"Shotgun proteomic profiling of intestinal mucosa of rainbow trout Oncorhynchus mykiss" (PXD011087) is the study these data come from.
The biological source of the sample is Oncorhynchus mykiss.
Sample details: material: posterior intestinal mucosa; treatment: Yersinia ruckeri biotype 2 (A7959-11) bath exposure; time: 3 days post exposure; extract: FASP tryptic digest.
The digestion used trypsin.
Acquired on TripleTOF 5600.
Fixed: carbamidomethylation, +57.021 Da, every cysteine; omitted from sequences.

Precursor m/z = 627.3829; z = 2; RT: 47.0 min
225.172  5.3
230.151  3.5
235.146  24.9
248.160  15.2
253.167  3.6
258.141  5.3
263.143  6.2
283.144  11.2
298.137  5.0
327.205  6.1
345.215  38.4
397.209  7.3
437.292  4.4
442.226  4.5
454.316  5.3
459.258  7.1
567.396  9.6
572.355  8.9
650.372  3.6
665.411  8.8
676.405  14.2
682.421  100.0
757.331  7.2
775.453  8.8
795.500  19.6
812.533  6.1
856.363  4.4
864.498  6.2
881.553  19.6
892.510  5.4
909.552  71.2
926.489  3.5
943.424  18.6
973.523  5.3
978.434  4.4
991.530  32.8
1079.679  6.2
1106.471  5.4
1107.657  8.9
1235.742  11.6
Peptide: RIIAIDINPTK
Posterior probability: 0.99
Molecular formula: C56H100N16O16; Monoisotopic mass: 1252.7503 Da; Source protein: S-(hydroxymethyl)glutathione dehydrogenase (LOC110497793, A0A8C7VV28); Position in protein: 234-244; Species: Oncorhynchus mykiss; Precursor neutral mass: 1252.751 Da; Residues the ladder does not order: R1-A4
Marked peaks: y2-H2O+ = 230.151 | y2+ = 248.160 | b2-NH3+ = 253.167 | y3-H2O+ = 327.205 | y3+ = 345.215 | b4-NH3+ = 437.292 | y4-NH3+ = 442.226 | b4+ = 454.316 | y4+ = 459.258 | b5+ = 567.396 | b6+ = 682.421 | b7+ = 795.500 | a8+ = 881.553 | b8-NH3+ = 892.510 | b8+ = 909.552 | b10+ = 1107.657